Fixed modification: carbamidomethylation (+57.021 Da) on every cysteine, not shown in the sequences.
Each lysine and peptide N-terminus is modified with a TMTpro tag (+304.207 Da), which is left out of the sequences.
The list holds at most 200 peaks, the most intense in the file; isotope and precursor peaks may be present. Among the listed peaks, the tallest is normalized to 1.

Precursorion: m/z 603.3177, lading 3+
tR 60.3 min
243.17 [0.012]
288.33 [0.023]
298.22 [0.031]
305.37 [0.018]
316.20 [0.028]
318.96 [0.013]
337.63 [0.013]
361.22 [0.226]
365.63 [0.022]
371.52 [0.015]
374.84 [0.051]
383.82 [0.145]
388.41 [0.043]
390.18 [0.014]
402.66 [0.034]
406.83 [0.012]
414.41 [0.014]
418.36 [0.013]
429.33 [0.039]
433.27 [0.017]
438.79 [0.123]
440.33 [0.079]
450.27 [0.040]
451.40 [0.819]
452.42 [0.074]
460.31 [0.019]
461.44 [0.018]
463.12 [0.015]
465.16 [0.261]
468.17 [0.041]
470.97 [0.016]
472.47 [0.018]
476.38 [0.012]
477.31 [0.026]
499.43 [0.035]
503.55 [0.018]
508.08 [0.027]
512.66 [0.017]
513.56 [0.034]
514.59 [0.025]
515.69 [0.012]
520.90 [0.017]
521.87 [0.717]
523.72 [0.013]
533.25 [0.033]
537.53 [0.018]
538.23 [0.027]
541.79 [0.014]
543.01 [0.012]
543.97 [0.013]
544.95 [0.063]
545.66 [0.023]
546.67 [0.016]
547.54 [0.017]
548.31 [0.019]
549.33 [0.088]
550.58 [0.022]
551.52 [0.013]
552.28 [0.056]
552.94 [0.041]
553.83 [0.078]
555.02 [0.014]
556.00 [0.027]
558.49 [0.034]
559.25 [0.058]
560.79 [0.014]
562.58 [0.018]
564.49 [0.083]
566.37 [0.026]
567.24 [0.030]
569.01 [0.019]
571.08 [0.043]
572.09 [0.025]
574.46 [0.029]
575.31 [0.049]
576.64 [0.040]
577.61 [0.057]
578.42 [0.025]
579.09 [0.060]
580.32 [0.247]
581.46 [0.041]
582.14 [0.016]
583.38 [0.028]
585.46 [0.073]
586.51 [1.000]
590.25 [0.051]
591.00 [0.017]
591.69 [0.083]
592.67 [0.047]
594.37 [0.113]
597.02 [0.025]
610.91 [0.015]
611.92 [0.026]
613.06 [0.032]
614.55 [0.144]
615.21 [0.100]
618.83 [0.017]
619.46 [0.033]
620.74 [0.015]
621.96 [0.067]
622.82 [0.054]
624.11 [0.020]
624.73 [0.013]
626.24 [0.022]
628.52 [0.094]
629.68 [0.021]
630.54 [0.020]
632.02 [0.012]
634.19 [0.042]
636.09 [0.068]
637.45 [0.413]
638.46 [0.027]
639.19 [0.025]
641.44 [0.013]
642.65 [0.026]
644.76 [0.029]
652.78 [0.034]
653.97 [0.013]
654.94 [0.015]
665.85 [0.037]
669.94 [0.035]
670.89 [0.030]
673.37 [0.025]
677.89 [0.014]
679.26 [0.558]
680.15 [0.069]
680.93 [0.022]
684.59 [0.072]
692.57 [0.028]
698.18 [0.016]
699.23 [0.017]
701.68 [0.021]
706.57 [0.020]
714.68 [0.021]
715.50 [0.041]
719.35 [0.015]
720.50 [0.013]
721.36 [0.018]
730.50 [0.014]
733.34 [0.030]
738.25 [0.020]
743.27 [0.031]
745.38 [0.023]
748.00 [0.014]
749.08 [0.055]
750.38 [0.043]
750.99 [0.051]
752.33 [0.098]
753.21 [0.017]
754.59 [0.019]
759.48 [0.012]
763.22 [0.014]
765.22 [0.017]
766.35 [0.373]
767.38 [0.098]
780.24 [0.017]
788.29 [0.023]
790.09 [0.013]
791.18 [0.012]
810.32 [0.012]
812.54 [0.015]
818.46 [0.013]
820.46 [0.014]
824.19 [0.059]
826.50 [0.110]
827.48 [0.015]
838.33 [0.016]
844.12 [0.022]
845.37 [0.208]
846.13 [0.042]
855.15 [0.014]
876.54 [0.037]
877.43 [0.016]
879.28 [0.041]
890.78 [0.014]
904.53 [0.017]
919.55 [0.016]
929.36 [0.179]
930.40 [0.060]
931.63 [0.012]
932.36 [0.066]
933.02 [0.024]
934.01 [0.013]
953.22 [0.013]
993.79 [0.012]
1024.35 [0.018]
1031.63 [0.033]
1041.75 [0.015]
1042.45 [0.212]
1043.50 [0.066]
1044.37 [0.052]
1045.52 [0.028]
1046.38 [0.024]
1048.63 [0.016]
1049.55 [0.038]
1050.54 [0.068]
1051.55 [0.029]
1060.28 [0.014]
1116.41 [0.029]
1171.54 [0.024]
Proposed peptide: SEMNYIEGEK
Assignment confidence: 99%
Mods: only the fixed ones
Chemical formula: C66[13C]14H128N14[15N]4O26S
Intensity explained: 46%
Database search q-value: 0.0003
Organism: Mus musculus
Stretches of unproven order: S1-Y5, I6-E7
Fragment annotation: 383.82 is y4^2 or b4^2 | 451.40 is y1 | 452.42 is y1 M+1 | 465.16 is b5^2 | 521.87 is y6^2 or b6^2 | 580.32 is y2 | 581.46 is y2 M+1 | 586.51 is b7^2 | 614.55 is b8^2 | 637.45 is y3 | 638.46 is y3 M+1 | 679.26 is b9^2 | 766.35 is y4 or b4 | 929.36 is b5 | 930.40 is b5 M+1 | 1042.45 is b6 or y6 | 1171.54 is b7

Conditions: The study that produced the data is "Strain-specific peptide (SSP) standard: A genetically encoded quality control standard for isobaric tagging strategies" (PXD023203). The analysed material came from Mus musculus. Conditions of this sample: material: liver; mixed channels: liver from 8 mouse strains (129S1/SvImJ, A/J, C57BL/6J, CAST/EiJ, NOD/ShiLtJ, NZO/HlLtJ, PWK/PhJ, WSB/EiJ). Peptides were produced with trypsin as the protease. Acquisition: CID on Orbitrap Eclipse. Fragment tolerance: 0.5 m/z.